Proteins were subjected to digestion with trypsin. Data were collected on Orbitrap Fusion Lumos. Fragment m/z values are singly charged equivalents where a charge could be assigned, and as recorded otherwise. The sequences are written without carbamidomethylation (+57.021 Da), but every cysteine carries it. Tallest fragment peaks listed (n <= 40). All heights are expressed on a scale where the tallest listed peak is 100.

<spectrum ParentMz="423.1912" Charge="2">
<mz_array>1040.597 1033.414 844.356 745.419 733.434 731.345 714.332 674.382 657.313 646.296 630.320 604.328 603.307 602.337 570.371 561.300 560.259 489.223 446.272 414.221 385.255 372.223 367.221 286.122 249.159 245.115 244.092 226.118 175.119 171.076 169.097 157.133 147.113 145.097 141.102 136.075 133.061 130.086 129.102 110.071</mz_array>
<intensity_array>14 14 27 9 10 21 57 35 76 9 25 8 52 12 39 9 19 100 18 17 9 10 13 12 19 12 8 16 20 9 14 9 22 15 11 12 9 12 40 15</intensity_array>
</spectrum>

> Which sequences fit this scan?
MGPAPCGR
Confidence: 0.99
Lower-ranked matches: n/a

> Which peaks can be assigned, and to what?
m/z 175.119: y1
m/z 226.118: internal-GPA
m/z 245.115: y4 2+
m/z 286.122: b3
m/z 489.223: y4
m/z 560.259: y5
m/z 657.313: y6
m/z 714.332: y7

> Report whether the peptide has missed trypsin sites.
None present.

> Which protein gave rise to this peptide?
RAS protein activator like-3 (Rasal3, Q8C2K5), residues 870 to 877.